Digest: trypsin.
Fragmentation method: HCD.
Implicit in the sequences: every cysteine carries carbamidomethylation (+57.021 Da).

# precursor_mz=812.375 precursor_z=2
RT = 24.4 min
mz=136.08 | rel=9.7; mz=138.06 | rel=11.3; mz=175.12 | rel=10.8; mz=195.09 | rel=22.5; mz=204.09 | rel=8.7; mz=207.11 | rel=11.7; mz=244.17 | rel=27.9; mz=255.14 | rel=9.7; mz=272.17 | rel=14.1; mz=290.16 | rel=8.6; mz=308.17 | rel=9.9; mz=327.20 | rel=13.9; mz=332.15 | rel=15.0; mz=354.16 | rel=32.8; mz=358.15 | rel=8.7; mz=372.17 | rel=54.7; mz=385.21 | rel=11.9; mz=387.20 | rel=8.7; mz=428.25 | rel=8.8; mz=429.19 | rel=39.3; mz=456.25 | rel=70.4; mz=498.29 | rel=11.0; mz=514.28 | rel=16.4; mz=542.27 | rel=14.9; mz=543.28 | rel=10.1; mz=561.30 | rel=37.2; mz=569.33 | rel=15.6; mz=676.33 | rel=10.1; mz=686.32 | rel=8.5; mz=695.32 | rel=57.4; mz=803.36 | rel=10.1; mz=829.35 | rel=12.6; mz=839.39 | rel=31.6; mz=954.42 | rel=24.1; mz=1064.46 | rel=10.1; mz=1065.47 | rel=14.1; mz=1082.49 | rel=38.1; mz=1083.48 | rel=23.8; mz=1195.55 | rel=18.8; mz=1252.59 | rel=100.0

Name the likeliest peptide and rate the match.
AYHGIQDYDTSTPR
Conf.: high, 99%

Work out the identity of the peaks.
imm. Y = 136.08, y1 = 175.12, HG internal = 195.09, a2 = 207.11, y2-NH3 = 255.14, y2 = 272.17, HGI internal = 308.17, b3-H2O = 354.16, YHG internal = 358.15, b3 = 372.17, b4 = 429.19, a5 = 514.28, b5 = 542.27, y5 = 561.30, y6 = 676.33, y12-H2O++ = 686.32, y12++ = 695.32, parent-H2O++ = 803.36, y7 = 839.39, y8 = 954.42, y9-H2O = 1064.46, y10 = 1195.55, y11 = 1252.59

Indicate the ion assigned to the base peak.
m/z 1252.59 is assigned as y11, that is, the last 11 residues (GIQDYDTSTPR), charge 1+.

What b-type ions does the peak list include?
b3, b4 and b5.